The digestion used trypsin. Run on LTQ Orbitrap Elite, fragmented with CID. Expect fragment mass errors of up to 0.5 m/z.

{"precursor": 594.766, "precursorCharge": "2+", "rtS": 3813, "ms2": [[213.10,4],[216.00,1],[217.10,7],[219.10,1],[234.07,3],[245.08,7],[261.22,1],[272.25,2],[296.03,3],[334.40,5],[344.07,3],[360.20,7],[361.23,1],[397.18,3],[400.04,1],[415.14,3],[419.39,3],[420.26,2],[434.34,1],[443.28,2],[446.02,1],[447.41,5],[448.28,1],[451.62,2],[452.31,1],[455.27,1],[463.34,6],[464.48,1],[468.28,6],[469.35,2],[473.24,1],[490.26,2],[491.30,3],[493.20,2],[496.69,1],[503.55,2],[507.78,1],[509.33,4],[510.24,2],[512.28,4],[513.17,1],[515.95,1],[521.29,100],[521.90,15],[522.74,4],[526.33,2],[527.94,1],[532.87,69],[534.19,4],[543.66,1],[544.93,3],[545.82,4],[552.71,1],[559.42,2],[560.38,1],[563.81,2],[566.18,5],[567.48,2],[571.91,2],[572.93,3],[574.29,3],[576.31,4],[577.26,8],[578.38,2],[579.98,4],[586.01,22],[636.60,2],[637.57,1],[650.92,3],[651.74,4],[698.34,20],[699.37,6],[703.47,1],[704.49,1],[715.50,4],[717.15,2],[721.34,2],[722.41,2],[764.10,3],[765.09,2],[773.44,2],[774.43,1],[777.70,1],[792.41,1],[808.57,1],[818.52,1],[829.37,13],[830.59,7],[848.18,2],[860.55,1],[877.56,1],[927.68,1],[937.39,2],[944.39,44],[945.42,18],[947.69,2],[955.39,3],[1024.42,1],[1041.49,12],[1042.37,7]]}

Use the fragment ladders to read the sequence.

The precursor ion at m/z 594.766 carries charge 2+, so its neutral mass is 1187.517 Da.

With water plus a proton (19.018) as the starting point, the y ladder from the C-terminus reads:
y2 234.07: +215.05 = possibly K/Q + S, or N + T
y3 397.18: +163.11 = Y
y4 468.28: +71.10 = A
y6 698.34: +230.06 = possibly D + D, or E + T, or M + V
y7 829.37: +131.03 = M
y8 944.39: +115.02 = D
y9 1041.49: +97.10 = P
From the last y ion to the whole peptide (MH+): 147.03 = F

The b-ion series, read from the N-terminus, with a start of 1.007 (one proton):
b2 245.08: +244.07 = possibly D + E, or F + P, or L/I + M, or M(+15.99) + P
b3 360.20: +115.12 = D
b4 491.30: +131.10 = M
b ion 955.39: +464.09 = residues left unassigned
The whole peptide (MH+ - H2O) lies 215.12 above the last b ion, matching possibly K/Q + S, or N + T

Together the steps give FPDM[230.06]AY[215.05], with each open stretch written as its mass.

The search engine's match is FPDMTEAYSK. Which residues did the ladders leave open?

230.06: TE, 230.090 by calculation
215.05: SK, 215.127 by calculation
Calculated mass 1187.517 Da; observed 1187.517 Da.

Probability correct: 99%
Fragment matches:
| m/z | ion |
|---|---|
| 234.07 | y2 |
| 397.18 | y3 |
| 468.28 | y4 |
| 698.34 | y6 |
| 829.37 | y7 |
| 944.39 | y8 |
| 1041.49 | y9 |
| 521.29 | y9++ |
| 245.08 | b2 |
| 360.20 | b3 |
| 491.30 | b4 |
| 955.39 | b8 |
| 574.29 | b5-H2O |
| 937.39 | b8-H2O |
| 586.01 | precursor-H2O++ |
| 361.23 | b3 13C |
| 469.35 | y4 13C |
| 699.37 | y6 13C |
| 945.42 | y8 13C |